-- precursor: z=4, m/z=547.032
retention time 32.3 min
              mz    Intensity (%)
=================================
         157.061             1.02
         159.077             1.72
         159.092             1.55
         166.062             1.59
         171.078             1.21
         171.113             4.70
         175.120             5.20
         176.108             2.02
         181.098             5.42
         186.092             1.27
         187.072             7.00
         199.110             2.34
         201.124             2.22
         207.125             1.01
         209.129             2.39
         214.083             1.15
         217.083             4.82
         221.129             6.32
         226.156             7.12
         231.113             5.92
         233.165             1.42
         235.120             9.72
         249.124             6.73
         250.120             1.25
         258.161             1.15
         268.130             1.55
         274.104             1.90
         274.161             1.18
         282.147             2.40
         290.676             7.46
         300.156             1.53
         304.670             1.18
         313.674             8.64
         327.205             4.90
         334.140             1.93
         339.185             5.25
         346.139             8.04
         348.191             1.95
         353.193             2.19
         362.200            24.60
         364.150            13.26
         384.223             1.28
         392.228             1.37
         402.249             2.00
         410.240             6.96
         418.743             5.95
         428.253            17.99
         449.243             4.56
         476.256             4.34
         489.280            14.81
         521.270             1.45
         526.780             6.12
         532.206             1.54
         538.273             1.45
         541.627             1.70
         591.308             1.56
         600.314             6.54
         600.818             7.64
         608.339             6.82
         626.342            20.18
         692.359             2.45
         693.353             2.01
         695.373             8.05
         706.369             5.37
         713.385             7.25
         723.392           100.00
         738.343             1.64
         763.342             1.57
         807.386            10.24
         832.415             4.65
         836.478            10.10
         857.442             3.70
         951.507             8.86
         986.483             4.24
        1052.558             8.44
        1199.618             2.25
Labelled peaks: y1 +R at 175.120, y3 +NI at 402.249, y4 +S at 489.280, y6 +PH at 723.392, y6++ at 362.200, y7 +I at 836.478, y7++ at 418.743, y8 +D at 951.507, y8++ at 476.256, y9 +T at 1052.558, y9++ at 526.780, y10 +F at 1199.618, y10++ at 600.314, y12++ +GE at 693.353, b2 +KP at 226.156, b3 +T at 327.205, b4 +T at 428.253, b7 +PTS at 713.385, b9 +SG at 857.442, b10 +E at 986.483, y6-NH3 at 706.369, y6-H2O++ at 353.193, y10-H2O++ at 591.308, b2-NH3 at 209.129, b4-H2O at 410.240, b6-H2O at 608.339, b7-H2O at 695.373, b7-H2O++ at 348.191, int. GE-CO at 159.077, int. PT-CO at 171.113, int. PT-H2O at 181.098, int. GE at 187.072, int. PT at 199.110, int. PH-CO at 207.125, int. TD at 217.083, int. FT-CO at 221.129, int. FT-H2O at 231.113, int. PH at 235.120, int. FT at 249.124, int. SGE at 274.104, int. PTT-H2O at 282.147, int. PTT at 300.156, int. GEF at 334.140, int. FTD-H2O at 346.139, int. FTD at 364.150, y10++ isotope at 600.818
Candidate peptides:
1. KPTTPTSSGEFTDIPHSNIR: 0.99
Mods: none; Molecular formula: C94H149N27O33; Monoisotopic mass: 2184.0811 Da; Intensity explained: 80%; Bond coverage: 14 of 19; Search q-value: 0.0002; Precursor neutral mass: 2184.099 Da; Order not shown by the fragments: K1-P2, P5-S7, P15-H16, N18-I19

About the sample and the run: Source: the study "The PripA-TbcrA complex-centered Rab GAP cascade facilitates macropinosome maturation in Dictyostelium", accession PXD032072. Organism of origin: Dictyostelium discoideum. Proteins were subjected to digestion with trypsin. Data were collected with HCD fragmentation on Q Exactive.